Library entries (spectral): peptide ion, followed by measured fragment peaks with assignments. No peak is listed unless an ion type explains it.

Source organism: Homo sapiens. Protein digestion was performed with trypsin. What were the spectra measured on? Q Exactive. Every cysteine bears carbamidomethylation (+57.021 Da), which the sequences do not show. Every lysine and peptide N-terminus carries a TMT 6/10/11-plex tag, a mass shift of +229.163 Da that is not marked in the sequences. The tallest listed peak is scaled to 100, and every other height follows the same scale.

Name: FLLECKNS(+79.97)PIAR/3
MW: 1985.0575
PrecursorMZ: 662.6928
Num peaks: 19
112.087 5 immonium R-NH3
120.081 11 immonium F
158.092 6 y1-NH3
175.119 38 y1
229.129 6 y2-NH3
230.170 100 cleaved tag
246.155 9 y2
349.243 9 a1
377.237 24 b1
456.292 31 y4
490.321 23 b2
603.404 12 b3
625.371 9 b6²⁺
630.032 25 precursor-H3PO4³⁺
682.392 12 b7²⁺
699.893 5 y10-H3PO4²⁺
716.903 20 b8-H3PO4²⁺
732.449 13 b4
765.434 6 b9-H3PO4²⁺
P(correct): 99%